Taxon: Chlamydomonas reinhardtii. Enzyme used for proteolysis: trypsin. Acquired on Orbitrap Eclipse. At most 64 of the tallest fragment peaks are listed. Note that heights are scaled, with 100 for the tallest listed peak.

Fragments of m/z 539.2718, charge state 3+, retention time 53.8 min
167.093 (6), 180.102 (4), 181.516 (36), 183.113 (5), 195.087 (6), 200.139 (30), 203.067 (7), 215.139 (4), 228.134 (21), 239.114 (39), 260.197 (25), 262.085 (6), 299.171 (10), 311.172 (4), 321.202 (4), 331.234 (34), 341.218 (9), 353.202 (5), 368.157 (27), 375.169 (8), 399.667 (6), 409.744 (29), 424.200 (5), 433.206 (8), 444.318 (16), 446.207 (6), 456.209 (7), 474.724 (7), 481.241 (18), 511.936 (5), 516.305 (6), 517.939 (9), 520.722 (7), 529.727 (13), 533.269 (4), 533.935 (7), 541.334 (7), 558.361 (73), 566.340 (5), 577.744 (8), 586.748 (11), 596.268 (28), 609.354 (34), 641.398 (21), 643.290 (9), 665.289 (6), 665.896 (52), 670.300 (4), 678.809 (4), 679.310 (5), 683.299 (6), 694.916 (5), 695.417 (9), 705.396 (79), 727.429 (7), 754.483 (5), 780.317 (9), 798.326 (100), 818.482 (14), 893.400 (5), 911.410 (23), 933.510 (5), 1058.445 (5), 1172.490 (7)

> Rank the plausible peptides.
{"THELDSDLM(+15.99)NLALK": "99%"}

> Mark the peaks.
[(200.139, "internal NL-CO"), (203.067, "internal DS"), (228.134, "internal NL"), (239.114, "b2"), (260.197, "y2"), (262.085, "internal M(+15.99)N"), (299.171, "internal NLA"), (321.202, "y6-CH4SO++"), (331.234, "y3"), (353.202, "y6++"), (368.157, "b3"), (375.169, "internal LM(+15.99)N"), (399.667, "b7++"), (409.744, "y7++"), (444.318, "y4"), (446.207, "internal M(+15.99)NLA"), (456.209, "b8++"), (481.241, "b4"), (517.939, "prec-CH4SO+++"), (520.722, "b9-H2O++"), (529.727, "b9++"), (533.269, "prec-H2O+++"), (541.334, "y5-NH3"), (558.361, "y5"), (577.744, "b10-H2O++"), (586.748, "b10++"), (596.268, "b5"), (641.398, "y6-CH4SO"), (643.290, "b11++"), (665.289, "b6-H2O"), (670.300, "b12-NH3++"), (678.809, "b12++"), (679.310, "b12++ M+1"), (683.299, "b6"), (705.396, "y6"), (754.483, "y7-CH4SO"), (780.317, "b7-H2O"), (798.326, "b7"), (818.482, "y7"), (893.400, "b8-H2O"), (911.410, "b8"), (933.510, "y8"), (1058.445, "b9"), (1172.490, "b10")]

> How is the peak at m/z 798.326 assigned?
The ion observed at m/z 798.326 is b7. It represents the first 7 residues (THELDSD), charge 1+.